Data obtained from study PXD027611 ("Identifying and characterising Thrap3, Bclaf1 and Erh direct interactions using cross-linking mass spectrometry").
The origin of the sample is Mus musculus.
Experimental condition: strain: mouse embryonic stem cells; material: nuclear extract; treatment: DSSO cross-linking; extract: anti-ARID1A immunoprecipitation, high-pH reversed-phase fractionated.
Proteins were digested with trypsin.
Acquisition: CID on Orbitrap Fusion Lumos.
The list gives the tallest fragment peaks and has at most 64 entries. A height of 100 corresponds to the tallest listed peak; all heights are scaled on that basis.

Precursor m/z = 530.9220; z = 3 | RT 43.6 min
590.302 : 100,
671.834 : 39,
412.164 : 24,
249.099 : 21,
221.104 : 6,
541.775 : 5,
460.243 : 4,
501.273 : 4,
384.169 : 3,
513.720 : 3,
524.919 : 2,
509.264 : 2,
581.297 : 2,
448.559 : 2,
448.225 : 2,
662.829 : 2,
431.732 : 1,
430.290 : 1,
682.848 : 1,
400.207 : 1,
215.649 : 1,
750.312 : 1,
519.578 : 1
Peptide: [Gln->pyro-Glu]-QHYPYGGPYDRVR
How sure: confident, 99%
Mass error: +4.2 ppm
Protein: AT-rich interactive domain-containing protein 1A (Arid1a, A2BH40)
Order taken from the database: Q1-H2, G7-D10, R11-R13
Ion assignments: y3^2 at 215.649; a2 at 221.104; b2 at 249.099; a3 at 384.169; b3 at 412.164; y3 at 430.290; y7^2 at 431.732; y11^3 at 448.225; y11^3 M+1 at 448.559; y8^2 at 460.243; precursor-H2O^3 at 524.919; y9^2 at 541.775; y10-H2O^2 at 581.297; y10^2 at 590.302; y11-H2O^2 at 662.829; y11^2 at 671.834